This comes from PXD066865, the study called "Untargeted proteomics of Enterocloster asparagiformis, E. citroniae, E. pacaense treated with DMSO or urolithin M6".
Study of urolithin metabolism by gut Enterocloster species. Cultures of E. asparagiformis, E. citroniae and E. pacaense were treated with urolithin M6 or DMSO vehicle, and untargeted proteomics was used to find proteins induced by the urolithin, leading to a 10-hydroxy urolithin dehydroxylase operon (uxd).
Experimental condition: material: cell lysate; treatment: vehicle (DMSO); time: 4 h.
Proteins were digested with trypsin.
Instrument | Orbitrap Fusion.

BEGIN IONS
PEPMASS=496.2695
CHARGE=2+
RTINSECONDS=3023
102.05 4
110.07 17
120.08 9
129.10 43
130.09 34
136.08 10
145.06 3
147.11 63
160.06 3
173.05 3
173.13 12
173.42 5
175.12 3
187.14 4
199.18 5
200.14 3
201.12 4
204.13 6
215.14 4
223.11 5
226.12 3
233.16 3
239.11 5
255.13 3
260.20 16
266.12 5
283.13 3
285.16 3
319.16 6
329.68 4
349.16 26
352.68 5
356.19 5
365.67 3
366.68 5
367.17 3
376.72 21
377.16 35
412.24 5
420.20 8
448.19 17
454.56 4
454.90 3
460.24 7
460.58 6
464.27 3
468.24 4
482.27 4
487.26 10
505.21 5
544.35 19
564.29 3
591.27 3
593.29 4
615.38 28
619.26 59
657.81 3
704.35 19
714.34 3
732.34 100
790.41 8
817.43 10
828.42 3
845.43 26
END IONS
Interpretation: (pyro)-QGAHAGNLIK
P(correct): 0.99
Modifications: cyclisation to pyroglutamate on the N-terminus
Chemical formula: C43H70N14O13
Error: -0.2 ppm
Share of listed intensity explained: 77%
Backbone bonds with an ion: 8 of 9
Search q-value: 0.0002
Protein: Alanine--tRNA ligase (alaS, A0AA41K6W0)
Species: Enterocloster citroniae
Stretches of unproven order: Q1-G2
Marked peaks: 147.11 [y1] | 260.20 [y2] | 544.35 [y5] | 615.38 [y6] | 376.72 [y7(2+)] | 412.24 [y8(2+)] | 377.16 [b4] | 448.19 [b5] | 505.21 [b6] | 619.26 [b7] | 732.34 [b8] | 366.68 [b8(2+)] | 845.43 [b9] | 129.10 [y1-18] | 130.09 [y1-17] | 714.34 [b8-18] | 349.16 [a4] | 420.20 [a5] | 591.27 [a7] | 704.35 [a8] | 817.43 [a9] | 487.26 [p-18(2+)] | 266.12 [internal GAH] | 285.16 [internal GNL] | 356.19 [internal AGNL] | 110.07 [Imm-H]